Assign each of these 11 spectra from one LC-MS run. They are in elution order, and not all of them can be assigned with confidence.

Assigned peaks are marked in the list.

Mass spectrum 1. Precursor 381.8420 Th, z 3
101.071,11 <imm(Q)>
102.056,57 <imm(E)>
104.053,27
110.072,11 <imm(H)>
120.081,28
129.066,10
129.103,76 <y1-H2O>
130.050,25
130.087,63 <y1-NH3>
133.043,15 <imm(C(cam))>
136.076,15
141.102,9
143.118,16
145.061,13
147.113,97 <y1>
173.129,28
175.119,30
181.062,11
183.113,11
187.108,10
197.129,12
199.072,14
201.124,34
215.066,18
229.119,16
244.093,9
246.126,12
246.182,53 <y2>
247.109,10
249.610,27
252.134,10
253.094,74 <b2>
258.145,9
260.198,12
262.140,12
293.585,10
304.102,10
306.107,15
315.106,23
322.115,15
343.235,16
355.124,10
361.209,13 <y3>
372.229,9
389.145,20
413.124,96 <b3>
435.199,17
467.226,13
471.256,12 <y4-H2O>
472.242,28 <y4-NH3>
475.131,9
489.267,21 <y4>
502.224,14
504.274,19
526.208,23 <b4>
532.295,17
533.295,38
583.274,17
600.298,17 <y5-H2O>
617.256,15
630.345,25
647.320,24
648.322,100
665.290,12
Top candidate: DHC(cam)LEQDVK (confidence 99%)
Precursor mass error: +1.4 ppm
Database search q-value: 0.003
Organism: Gallus gallus
Measured neutral mass: 1142.504 Da

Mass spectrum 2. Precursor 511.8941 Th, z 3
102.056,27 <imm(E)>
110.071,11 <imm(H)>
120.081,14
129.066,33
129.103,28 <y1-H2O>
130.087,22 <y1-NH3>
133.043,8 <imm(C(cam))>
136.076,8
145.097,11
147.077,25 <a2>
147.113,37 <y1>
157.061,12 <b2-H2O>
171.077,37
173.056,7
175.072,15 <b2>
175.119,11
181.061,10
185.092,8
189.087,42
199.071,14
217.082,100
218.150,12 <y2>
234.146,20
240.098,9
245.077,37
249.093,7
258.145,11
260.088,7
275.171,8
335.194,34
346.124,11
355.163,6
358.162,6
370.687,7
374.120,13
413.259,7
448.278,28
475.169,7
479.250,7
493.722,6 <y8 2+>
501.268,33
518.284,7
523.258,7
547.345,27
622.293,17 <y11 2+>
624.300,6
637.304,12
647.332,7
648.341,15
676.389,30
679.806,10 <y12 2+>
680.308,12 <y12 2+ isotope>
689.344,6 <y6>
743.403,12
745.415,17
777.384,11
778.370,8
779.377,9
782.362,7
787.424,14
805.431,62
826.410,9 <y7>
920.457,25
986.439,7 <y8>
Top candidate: SSDGSLC(cam)HDENLAK picked at isotope +1 (confidence 99%)
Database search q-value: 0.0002
Organism: Gallus gallus
Measured neutral mass: 1532.660 Da (M+1 peak)

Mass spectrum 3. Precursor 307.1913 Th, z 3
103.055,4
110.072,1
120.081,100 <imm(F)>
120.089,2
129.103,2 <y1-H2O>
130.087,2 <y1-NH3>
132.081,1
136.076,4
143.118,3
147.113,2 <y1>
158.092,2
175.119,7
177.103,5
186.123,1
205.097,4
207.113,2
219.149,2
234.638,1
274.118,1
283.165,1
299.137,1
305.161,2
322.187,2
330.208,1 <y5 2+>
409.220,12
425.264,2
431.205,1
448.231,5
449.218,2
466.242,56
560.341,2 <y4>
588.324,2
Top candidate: LFVK(cam)VEK (confidence 35%)
Measured neutral mass: 918.552 Da

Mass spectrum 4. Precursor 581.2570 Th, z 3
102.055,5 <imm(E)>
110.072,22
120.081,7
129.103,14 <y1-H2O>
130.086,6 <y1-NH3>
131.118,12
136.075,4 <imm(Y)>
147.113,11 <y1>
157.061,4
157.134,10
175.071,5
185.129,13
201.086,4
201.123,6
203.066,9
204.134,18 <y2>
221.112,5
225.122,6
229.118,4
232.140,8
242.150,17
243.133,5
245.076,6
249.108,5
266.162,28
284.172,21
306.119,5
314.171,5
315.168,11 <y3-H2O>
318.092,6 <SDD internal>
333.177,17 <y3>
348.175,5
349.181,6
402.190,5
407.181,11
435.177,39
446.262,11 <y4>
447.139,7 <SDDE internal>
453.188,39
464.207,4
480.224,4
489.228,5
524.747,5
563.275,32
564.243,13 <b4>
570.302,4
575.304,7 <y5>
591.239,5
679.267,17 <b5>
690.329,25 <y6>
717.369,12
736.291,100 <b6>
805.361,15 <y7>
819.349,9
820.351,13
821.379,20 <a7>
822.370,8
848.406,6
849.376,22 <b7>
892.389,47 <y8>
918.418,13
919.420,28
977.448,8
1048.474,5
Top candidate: RYEDDGISDDEIEGK picked at isotope +1 (confidence 99%)
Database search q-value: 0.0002
Measured neutral mass: 1740.749 Da (M+1 peak)

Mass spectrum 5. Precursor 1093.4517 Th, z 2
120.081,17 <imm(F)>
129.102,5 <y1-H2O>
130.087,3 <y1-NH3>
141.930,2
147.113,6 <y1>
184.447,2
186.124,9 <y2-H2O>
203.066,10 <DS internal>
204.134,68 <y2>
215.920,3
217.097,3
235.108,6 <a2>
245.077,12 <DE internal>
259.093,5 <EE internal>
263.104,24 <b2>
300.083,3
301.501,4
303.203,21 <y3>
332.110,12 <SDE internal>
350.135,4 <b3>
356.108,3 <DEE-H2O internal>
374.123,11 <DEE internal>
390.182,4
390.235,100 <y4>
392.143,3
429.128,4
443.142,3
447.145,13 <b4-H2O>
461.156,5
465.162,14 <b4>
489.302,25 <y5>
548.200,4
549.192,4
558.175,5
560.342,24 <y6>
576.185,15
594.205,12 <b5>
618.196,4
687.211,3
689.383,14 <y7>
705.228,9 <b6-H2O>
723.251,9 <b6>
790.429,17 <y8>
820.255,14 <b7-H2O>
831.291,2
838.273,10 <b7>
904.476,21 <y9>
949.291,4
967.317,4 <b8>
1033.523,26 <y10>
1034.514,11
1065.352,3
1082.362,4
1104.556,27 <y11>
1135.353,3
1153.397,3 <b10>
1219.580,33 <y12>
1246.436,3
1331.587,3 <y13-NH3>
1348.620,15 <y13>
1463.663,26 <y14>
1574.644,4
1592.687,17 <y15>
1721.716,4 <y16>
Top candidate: FDSDEEDEDAENTEAVSVGK (confidence 99%)
Precursor mass error: +3.2 ppm
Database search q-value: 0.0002
Measured neutral mass: 2184.889 Da

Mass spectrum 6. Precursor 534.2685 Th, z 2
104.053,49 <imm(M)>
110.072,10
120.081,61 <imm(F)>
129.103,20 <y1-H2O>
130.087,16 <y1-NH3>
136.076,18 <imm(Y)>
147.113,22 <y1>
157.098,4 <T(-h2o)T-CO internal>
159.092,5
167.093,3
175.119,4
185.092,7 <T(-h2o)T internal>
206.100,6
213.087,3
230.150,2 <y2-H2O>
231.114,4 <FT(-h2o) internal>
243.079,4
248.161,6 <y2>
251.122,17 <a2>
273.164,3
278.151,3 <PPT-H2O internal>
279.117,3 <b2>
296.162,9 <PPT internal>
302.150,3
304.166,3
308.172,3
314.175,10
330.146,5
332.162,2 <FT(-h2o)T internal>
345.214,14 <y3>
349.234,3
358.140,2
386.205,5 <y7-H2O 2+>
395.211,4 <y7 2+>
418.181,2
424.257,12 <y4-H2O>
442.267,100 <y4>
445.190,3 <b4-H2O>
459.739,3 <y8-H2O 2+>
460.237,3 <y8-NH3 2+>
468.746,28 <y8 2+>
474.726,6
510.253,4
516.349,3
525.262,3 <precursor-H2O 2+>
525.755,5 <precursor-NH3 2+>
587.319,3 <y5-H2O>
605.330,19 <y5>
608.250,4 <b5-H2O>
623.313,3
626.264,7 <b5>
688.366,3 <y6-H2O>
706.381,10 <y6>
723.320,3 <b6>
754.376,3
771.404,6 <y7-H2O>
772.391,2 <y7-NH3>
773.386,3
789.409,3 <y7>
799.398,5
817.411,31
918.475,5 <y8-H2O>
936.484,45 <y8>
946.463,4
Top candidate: MFT(-h2o)TYPPTK (confidence 85%)
Precursor mass error: +6.3 ppm
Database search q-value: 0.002
Measured neutral mass: 1066.522 Da

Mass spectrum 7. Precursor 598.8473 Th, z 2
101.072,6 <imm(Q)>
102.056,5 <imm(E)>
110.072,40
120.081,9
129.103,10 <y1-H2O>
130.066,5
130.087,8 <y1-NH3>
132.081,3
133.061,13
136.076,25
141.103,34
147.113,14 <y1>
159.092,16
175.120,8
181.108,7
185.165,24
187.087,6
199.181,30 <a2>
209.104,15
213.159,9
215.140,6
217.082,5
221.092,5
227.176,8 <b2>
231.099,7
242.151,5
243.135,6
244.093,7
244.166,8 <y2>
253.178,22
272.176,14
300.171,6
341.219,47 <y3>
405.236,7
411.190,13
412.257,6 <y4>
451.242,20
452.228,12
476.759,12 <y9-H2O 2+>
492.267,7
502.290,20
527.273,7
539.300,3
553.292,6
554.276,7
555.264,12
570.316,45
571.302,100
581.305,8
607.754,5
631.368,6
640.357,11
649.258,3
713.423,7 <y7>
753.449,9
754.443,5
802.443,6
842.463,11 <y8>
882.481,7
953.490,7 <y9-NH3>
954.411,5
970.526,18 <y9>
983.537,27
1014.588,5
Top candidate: IIQETSLAPPK (confidence 99%)
Precursor mass error: -1.0 ppm
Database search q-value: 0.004
Measured neutral mass: 1195.680 Da

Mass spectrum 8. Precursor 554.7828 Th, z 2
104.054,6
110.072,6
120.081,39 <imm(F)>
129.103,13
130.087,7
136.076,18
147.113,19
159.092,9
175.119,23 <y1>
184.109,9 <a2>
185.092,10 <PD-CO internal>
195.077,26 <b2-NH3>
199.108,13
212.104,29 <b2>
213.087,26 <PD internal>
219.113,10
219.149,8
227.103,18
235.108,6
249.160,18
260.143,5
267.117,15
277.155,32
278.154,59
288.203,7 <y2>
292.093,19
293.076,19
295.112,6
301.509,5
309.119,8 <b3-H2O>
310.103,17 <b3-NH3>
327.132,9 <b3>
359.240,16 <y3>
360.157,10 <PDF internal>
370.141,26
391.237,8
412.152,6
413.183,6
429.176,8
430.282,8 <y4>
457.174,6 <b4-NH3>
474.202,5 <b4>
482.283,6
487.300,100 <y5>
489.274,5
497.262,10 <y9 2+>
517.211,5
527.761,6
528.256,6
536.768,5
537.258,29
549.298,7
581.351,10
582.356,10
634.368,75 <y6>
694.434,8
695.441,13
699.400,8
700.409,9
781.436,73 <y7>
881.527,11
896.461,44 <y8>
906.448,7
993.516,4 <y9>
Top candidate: NPDFFGAALR picked at isotope +1 (confidence 99%)
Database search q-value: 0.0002
Measured neutral mass: 1107.551 Da (M+1 peak)

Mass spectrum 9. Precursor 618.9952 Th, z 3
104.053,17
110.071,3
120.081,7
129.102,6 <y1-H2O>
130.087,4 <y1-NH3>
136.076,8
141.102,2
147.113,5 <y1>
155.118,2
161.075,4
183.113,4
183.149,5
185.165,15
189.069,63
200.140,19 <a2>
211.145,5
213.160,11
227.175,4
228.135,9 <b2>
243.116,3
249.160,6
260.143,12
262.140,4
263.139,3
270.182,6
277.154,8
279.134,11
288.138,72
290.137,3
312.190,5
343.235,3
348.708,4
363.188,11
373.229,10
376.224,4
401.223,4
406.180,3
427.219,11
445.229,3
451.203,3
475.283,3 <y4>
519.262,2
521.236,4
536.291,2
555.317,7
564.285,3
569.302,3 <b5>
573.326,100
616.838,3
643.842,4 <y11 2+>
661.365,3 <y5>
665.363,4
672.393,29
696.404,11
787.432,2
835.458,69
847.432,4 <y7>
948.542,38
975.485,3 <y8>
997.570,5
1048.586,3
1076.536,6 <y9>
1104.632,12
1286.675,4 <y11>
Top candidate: NIINNPLTQADWAAK(cm)K (confidence 40%)
Measured neutral mass: 1853.964 Da

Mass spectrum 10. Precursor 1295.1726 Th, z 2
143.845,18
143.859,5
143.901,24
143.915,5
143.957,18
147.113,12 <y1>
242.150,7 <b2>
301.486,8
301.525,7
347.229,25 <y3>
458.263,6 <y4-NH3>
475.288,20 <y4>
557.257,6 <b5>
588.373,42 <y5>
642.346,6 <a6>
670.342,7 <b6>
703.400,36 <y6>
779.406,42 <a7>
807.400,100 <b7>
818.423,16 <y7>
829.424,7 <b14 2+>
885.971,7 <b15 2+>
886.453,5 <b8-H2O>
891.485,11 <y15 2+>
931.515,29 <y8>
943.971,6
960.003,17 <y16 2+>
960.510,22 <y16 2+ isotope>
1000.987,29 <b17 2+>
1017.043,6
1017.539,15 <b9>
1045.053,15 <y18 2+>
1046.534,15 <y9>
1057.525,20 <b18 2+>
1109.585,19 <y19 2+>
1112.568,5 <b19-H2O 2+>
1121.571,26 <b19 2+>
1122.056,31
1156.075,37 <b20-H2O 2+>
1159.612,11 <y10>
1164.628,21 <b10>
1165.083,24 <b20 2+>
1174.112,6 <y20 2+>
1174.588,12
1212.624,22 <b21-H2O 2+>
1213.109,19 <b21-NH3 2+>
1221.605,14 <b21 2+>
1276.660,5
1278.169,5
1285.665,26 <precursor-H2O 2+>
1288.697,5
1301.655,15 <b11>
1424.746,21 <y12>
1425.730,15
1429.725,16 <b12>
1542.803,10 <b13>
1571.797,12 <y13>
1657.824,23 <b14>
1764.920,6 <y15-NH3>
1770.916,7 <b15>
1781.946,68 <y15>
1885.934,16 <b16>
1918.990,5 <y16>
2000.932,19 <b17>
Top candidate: LQEEGLHPLFHQLDIDDLQSIK picked at isotope +1 (confidence 99%)
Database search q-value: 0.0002
Measured neutral mass: 2588.331 Da (M+1 peak)

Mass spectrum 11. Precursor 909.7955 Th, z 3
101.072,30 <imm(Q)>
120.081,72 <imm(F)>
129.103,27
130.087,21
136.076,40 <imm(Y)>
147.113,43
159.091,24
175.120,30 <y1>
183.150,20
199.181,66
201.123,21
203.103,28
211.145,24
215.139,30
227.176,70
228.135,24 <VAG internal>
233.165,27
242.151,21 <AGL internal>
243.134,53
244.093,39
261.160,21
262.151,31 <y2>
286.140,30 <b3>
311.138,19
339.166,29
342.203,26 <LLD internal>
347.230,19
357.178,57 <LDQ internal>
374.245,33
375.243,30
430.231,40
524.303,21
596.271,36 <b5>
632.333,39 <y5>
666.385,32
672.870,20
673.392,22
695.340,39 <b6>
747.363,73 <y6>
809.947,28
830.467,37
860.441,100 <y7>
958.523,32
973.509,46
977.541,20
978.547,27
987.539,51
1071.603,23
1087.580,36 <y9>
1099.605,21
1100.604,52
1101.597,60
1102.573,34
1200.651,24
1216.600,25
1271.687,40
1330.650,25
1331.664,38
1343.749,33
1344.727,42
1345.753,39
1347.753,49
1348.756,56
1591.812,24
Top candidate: VADYFVVAGLTDTDTANLLDQEISR picked at isotope +1 (confidence 90%)
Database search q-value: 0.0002
Organism: Gallus gallus
Measured neutral mass: 2726.365 Da (M+1 peak)

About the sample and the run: Enzymatic digestion was performed using trypsin. Which instrument and fragmentation? Q Exactive and HCD.